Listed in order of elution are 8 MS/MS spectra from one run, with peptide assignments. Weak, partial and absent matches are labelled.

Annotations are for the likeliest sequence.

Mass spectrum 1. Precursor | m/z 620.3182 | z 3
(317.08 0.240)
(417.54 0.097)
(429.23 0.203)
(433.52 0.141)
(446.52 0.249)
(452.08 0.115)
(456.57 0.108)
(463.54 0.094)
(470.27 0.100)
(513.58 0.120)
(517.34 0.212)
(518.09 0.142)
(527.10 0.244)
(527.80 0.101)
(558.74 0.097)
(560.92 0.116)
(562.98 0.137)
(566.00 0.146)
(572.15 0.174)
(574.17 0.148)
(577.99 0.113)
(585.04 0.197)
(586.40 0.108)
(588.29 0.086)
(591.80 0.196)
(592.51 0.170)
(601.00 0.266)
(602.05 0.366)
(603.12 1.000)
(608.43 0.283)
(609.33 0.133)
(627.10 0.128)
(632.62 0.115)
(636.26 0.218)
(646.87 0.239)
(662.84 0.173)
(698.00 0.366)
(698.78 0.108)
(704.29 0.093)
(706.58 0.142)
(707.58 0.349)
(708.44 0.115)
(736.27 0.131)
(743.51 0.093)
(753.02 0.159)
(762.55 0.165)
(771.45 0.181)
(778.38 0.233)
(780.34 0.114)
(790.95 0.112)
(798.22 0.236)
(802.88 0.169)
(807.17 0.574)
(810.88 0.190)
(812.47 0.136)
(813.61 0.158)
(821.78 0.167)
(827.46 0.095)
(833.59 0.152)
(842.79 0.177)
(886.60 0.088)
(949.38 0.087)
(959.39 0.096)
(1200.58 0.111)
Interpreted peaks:
ion	m/z
y3	317.08
y4-17	429.23
y5	517.34
b5 or b10^2	527.10
y6	588.29
b11^2	601.00
y12^2	602.05
b12^2	636.26
b14^2	707.58
b16^2	807.17
b17^2	842.79
b11	1200.58
Possible sequences: {"AQTPEEVQGLFAAAEAAR": "90%"}
Precursor error: +5.7 ppm

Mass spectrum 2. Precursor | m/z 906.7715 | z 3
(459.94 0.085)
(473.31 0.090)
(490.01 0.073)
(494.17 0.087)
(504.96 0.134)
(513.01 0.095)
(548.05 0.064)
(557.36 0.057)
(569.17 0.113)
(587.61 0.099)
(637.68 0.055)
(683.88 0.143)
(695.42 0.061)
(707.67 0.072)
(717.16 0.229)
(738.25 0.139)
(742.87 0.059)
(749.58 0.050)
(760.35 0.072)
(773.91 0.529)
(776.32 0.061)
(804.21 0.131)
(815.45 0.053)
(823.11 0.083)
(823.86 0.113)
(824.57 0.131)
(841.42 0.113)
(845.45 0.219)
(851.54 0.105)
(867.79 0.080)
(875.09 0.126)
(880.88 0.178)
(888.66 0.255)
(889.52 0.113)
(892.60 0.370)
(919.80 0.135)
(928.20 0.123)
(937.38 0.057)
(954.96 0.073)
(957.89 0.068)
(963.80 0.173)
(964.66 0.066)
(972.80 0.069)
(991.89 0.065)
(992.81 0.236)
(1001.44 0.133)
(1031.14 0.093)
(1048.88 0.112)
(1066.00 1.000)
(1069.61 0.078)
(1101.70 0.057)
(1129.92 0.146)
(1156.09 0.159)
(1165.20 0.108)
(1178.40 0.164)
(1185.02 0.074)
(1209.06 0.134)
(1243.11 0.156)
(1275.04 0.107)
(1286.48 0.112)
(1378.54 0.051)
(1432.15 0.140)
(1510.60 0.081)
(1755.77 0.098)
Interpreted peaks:
ion	m/z
b5-18	494.17
y13^2	707.67
y6	717.16
y7	773.91
b15-18^2	815.45
b15^2	824.57
y8	845.45
b16^2	880.88
b17^2	937.38
b18-18^2	963.80
b18^2	972.80
b19-17^2 or b19-18^2	992.81
b19^2	1001.44
b20^2	1066.00
b22^2	1178.40
b23^2	1243.11
b24^2 or b12-18	1286.48
y14-18	1510.60
Possible sequences: {"GVHM(ox)AMDFLTANTQNILAGEPQESK": "50%", "GVHMAM(ox)DFLTANTQNILAGEPQESK": "40%"}

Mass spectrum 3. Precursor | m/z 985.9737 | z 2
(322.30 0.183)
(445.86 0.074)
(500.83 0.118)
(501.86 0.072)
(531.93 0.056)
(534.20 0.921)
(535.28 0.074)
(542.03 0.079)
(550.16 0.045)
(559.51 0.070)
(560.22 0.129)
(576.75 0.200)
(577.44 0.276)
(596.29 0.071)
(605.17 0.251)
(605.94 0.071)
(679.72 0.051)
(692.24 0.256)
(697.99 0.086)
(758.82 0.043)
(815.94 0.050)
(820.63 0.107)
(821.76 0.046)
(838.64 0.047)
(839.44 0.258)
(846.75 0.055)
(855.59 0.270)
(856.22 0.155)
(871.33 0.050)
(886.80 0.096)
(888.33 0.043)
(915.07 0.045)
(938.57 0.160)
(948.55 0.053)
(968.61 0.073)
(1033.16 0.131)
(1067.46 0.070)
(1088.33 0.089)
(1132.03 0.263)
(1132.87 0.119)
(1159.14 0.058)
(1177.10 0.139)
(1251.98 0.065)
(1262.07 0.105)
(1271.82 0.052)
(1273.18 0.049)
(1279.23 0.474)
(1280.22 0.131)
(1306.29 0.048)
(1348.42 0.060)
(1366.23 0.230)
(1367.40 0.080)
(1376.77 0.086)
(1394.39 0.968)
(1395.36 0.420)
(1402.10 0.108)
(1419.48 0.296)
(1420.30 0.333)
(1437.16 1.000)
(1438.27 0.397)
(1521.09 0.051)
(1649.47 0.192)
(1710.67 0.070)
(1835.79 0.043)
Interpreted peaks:
ion	m/z
y2	322.30
y4	534.20
y4 iso1	535.28
b5-17	560.22
b5	577.44
y5	605.17
y6	692.24
y12^2	697.99
y14^2	820.63
y7	839.44
y15^2	856.22
y8	938.57
b9	1033.16
y9	1067.46
b11	1279.23
b11 iso1	1280.22
b12-18	1348.42
y12	1394.39
y12 iso1	1395.36
b13-18	1419.48
b15	1649.47
y15	1710.67
Possible sequences: {"FIANMPTEEVFSAPDFR": "99%"}
Precursor error: +4.3 ppm

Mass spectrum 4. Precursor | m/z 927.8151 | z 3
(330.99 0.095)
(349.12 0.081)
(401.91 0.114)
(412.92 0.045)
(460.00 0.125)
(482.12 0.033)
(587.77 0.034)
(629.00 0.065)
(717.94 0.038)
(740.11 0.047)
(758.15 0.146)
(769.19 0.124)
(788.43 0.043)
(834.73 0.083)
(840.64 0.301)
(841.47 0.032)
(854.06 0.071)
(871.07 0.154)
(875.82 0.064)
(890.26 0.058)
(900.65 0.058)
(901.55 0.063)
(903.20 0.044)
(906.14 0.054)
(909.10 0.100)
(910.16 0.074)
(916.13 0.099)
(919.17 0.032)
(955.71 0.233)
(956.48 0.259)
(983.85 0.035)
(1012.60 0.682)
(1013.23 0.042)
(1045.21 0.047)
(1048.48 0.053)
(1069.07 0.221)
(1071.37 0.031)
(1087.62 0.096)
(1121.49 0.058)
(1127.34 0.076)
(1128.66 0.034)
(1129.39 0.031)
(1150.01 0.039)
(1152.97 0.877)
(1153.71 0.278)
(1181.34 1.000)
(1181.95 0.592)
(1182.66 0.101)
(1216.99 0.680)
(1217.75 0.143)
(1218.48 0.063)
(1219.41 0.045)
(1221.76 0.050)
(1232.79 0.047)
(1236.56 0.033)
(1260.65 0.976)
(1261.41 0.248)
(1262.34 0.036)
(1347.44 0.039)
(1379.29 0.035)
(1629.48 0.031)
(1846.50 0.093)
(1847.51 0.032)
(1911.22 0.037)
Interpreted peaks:
ion	m/z
b3-18	330.99
b3	349.12
b5-17	460.00
y10^2	629.00
b8	758.15
y20^3	769.19
y21^3	788.43
y14-17^2 or y23-18^3	834.73
y23^3	840.64
y7	901.55
y16^2	956.48
y17^2	1012.60
y18^2	1069.07
y9	1128.66
y20^2	1152.97
y21^2	1181.34
y22^2	1216.99
y23^2	1260.65
Possible sequences: {"NFSAGPAILPESVLEKVQSEM(ox)LSYR": "90%"}
Precursor error: +6.5 ppm

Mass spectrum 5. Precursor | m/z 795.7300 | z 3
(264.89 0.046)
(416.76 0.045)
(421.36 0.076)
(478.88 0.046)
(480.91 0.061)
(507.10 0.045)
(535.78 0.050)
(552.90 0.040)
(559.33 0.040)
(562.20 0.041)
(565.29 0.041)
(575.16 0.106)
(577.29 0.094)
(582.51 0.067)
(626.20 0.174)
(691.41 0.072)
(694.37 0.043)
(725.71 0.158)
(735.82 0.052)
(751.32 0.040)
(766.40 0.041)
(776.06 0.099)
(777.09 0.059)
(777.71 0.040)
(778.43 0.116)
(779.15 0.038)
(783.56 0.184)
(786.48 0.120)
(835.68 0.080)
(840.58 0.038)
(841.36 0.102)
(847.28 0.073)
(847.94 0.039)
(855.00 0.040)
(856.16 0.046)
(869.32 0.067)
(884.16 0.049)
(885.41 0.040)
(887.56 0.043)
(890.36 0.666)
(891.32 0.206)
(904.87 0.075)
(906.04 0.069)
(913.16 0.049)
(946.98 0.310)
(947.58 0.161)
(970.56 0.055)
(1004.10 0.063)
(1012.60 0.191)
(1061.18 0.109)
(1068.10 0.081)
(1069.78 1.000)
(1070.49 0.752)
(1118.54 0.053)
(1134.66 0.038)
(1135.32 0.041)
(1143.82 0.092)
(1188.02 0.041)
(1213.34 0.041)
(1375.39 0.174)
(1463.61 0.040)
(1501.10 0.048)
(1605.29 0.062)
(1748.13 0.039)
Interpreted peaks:
ion	m/z
y5	577.29
y10^2	582.51
y13^2	725.71
y16^2	890.36
b16^2	904.87
y17^2	946.98
y8	947.58
y18^2	1012.60
y19-18^2	1061.18
y19^2	1069.78
y20-18^2	1134.66
y20^2	1143.82
Possible sequences: {"VFDMLSEIAESDTRDVPGYLK": "99%"}
Precursor error: +4.7 ppm

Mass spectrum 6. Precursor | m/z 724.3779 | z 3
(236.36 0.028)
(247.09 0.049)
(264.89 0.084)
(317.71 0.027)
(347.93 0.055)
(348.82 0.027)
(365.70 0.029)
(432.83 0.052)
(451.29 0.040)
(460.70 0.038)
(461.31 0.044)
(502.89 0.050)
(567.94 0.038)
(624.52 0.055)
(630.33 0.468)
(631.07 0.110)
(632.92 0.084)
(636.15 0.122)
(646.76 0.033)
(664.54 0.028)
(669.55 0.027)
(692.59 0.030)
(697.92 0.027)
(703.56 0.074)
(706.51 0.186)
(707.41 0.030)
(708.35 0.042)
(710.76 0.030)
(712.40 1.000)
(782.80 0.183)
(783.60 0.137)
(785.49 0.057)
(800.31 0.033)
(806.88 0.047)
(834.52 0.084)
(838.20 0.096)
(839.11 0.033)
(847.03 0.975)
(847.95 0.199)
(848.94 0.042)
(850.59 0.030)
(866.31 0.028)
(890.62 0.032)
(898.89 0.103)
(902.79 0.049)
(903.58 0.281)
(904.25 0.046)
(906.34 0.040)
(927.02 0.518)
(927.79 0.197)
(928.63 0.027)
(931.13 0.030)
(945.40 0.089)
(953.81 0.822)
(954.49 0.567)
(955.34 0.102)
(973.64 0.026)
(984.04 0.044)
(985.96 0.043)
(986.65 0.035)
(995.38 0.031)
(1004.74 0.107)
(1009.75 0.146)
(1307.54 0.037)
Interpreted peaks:
ion	m/z
b2-18	247.09
b2	264.89
y6^2	365.70
b4-18	461.31
b11-18^2	631.07
y11^2	632.92
b12-18^2 or y6-18	712.40
y13^2	782.80
y14-18^2	838.20
y14^2	847.03
y15^2	903.58
y16-18^2 or y16-17^2	945.40
y16^2	953.81
y17^2	1004.74
Possible sequences: {"YTTIQNWSANVYNLVTKR": "90%"}
Precursor error: -2.4 ppm

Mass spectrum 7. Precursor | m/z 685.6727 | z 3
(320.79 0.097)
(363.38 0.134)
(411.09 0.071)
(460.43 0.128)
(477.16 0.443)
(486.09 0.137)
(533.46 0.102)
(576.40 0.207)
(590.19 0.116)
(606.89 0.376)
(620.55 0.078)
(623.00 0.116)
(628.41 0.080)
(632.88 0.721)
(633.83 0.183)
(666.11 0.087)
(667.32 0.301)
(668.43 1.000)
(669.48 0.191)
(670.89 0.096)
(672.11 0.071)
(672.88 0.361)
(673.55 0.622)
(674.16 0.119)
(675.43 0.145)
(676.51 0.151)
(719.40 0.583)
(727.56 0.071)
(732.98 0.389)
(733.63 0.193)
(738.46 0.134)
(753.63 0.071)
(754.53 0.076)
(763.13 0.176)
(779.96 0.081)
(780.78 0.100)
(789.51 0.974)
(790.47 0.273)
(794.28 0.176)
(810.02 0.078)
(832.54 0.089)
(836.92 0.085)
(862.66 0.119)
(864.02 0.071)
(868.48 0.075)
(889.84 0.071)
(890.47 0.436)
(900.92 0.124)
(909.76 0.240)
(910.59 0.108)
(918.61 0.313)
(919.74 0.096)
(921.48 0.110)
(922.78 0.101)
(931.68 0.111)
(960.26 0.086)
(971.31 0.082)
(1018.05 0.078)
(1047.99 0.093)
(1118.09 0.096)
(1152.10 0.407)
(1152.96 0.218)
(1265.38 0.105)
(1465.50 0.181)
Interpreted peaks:
ion	m/z
y3	363.38
y4	477.16
y5	590.19
b6	666.11
y6	719.40
b13^2	732.98
y14^2	810.02
b16^2	890.47
y16^2	918.61
b13	1465.50
Possible sequences: {"AFFAQTEEEVLAELNSTR": "99%"}
Precursor error: +0.3 ppm

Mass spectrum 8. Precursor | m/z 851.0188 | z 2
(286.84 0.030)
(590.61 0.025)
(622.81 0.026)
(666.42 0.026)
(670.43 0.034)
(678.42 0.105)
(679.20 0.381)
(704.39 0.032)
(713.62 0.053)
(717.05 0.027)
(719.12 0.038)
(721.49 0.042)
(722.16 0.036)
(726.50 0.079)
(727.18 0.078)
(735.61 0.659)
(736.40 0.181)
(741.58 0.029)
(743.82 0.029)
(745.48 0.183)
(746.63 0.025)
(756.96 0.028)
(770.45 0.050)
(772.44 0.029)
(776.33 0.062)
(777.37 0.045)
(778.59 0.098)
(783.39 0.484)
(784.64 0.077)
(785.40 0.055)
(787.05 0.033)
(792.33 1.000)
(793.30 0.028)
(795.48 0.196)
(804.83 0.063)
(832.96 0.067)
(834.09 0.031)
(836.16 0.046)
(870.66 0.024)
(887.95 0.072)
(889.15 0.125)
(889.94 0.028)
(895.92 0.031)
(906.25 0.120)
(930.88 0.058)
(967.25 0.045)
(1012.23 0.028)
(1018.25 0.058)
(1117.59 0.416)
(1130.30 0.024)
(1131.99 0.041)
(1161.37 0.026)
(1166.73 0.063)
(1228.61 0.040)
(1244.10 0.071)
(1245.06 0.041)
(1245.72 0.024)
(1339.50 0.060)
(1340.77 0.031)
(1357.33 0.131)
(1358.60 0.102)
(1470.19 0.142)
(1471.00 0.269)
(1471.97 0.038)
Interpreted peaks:
ion	m/z
y12-18^2	678.42
b12^2	679.20
y13^2	743.82
y7-17	778.59
b14-18^2	783.39
b14^2	792.33
y7	795.48
b8-17	889.15
b8	906.25
b12-18	1339.50
b12-17	1340.77
b13	1471.00
b13 iso1	1471.97
Possible sequences: {"TLLENYATPIKIILV": "98%"}
Precursor error: +6.3 ppm

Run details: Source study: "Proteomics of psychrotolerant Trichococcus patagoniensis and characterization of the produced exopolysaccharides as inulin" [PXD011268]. The sample was sourced from Trichococcus patagoniensis. The study examines cold adaptation in the psychrotolerant bacterium Trichococcus patagoniensis, which grows best at 30 °C but can grow below 0 °C and produces exopolysaccharide in the cold. Proteomes of cells grown at 0 °C and 30 °C were compared in quadruplicate cultures. Each sample was split into 4 gel slices, and the exopolysaccharide was characterised. Conditions of this sample: strain: DSM 18806T; material: cells; treatment: growth at 30 °C; extract: French press lysate, in-gel tryptic digest; fraction: gel slice b. Protease: trypsin. Tandem mass spectra were obtained on LTQ Orbitrap by means of CID fragmentation. Fragment m/z values are accurate only to about 0.5.